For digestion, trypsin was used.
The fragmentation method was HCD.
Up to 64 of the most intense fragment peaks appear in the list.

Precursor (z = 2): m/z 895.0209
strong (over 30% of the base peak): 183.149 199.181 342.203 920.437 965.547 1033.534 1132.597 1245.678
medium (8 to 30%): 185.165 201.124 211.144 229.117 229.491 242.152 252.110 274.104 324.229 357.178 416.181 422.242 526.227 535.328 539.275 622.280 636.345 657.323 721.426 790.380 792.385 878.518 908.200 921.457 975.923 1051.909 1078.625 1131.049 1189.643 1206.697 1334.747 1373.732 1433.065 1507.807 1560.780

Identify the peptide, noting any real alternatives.
#1 LIDIQQISPFVLFQK: 99%

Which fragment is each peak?
  199.181 a2
  342.203 b3
  357.178 internal DIQ
  422.242 y3
  535.328 y4
  878.518 y7
  965.547 y8
  1078.625 y9
  1189.643 y10-NH3
  1206.697 y10
  1334.747 y11
Probable co-eluting peptide: TGDAAQIVIGAGINMAMR [z=2] - b3 274.104, b5 416.181, y5 622.280, b7 657.323, y7 792.385, y10 1033.534, y11 1132.597, y12 1245.678